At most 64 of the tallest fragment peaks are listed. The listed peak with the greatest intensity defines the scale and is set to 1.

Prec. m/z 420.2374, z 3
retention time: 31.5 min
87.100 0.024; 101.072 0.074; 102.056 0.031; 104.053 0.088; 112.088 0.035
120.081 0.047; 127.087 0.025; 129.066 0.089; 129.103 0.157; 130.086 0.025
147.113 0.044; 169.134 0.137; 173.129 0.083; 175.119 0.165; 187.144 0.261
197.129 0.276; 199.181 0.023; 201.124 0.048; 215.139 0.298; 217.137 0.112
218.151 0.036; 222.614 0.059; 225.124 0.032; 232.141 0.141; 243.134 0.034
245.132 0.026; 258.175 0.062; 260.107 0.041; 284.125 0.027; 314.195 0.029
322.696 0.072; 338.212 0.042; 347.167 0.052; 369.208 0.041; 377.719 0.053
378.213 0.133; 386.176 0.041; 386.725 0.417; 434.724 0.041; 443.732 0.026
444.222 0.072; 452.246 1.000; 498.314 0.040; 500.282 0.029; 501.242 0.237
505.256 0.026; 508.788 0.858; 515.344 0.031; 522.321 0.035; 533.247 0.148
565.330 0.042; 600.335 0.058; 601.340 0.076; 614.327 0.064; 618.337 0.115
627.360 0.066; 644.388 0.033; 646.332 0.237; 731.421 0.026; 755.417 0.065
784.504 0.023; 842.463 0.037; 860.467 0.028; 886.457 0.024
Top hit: EILMQEAIRR, 99%
Formula: C53H95N17O16S; Precursor mass error: +3.2 ppm; Matched intensity: 58%; Bonds covered: 7 of 9; Order taken from the database: A7-R9
Ions assigned:
452.246 → y7 2+
508.788 → y8 2+
386.725 → y6 2+
215.139 → a2
175.119 → y1
378.213 → y6-NH3 2+
217.137 → LM-CO internal
104.053 → imm M
101.072 → imm Q
322.696 → y5 2+
627.360 → y5-NH3
755.417 → y6-NH3
258.175 → y4 2+
377.719 → y6-H2O 2+
338.212 → b3-H2O
565.330 → y9 2+
260.107 → MQ internal
498.314 → y4-NH3
112.088 → imm R-NH3
243.134 → b2
644.388 → y5
225.124 → b2-H2O
102.056 → a1
515.344 → y4
314.195 → y2-NH3
245.132 → LM internal
443.732 → y7-NH3 2+
886.457 → y7-NH3

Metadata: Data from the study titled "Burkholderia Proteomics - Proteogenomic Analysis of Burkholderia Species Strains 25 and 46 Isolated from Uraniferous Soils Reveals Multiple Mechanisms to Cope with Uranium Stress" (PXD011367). Species sampled: Burkholderia sp. H5.7(2011). Two Burkholderia strains isolated from uranium-contaminated soil were grown in microcosms with or without uranyl nitrate to study how they cope with uranium stress. Cell proteomes from treated and untreated cultures at day 1, the time of maximum uranium depletion, were compared by label-free shotgun proteomics alongside genome sequencing. The sample: strain: SRS-46; genome: SAMN08567954; material: cells; treatment: untreated (no uranium); dose: 0 µM uranium; time: 1 day; medium: 4 M medium with 0.04% yeast extract. The sample was digested using trypsin. Acquisition instrument: Q Exactive.